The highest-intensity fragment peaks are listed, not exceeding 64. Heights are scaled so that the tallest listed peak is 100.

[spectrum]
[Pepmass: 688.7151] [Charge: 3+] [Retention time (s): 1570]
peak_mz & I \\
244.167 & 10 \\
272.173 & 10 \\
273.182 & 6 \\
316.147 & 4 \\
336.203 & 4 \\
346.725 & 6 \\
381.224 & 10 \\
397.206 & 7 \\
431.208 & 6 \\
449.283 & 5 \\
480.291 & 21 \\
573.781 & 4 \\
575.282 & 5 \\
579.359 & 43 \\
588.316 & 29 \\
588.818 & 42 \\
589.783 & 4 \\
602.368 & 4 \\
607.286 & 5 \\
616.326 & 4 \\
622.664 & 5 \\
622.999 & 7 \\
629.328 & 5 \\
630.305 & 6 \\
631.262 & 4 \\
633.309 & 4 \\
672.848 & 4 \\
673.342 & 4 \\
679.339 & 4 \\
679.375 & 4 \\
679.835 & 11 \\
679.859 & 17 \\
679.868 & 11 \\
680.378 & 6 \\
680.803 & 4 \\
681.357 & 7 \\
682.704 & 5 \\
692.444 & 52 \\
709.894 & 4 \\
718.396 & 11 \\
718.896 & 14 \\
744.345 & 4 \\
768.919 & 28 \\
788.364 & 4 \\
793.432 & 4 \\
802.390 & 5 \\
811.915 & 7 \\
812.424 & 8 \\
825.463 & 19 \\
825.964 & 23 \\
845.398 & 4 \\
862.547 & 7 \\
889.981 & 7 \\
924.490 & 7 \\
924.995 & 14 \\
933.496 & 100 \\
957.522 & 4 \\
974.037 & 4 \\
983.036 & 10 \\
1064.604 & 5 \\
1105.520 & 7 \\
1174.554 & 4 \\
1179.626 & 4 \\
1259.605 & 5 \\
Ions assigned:
y2: 244.17
y3: 381.22
y4: 480.29
y5: 579.36
y6: 692.44
y6^2+: 346.73
y8: 862.55
y10: 1064.60
y11: 1179.63
y14^2+: 718.40
y15^2+: 768.92
y16^2+: 825.46
y17^2+: 889.98
y18^2+: 933.50
y18^3+: 622.66
y19^2+: 983.04
b13: 1259.61
b13^2+: 630.31
y18-H2O^2+: 924.49
b4-H2O: 397.21
parent-H2O^3+: 682.70
internal VSE: 316.15
internal VVH: 336.20
internal SELT: 431.21
internal IVVH: 449.28
y18^3+ iso1: 623.00
y14^2+ iso1: 718.90
y16^2+ iso1: 825.96
y18-H2O^2+ iso1: 925.00
Potential peptides:
#1 VVSELTGKADSDGIIVVHPK: near certain
Modified residues: none
Chemical formula: C91H154N24O30
Calculated monoisotopic mass: 2063.1263 Da
Intensity explained: 63%
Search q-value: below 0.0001
Residues whose order the peaks leave open: G7-A9, S11-D12, P19-K20

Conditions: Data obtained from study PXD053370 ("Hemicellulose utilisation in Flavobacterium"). Sampled organism(s): Flavobacterium sp. F52. Whole-cell proteomics of Flavobacterium strains grown on xyloglucan versus glucose as sole carbon source to identify the machinery for xyloglucan utilisation. Triplicate cultures were compared by label-free quantification, revealing an induced polysaccharide utilisation locus (XyGUL). For digestion, trypsin was used. The data come from Orbitrap Fusion.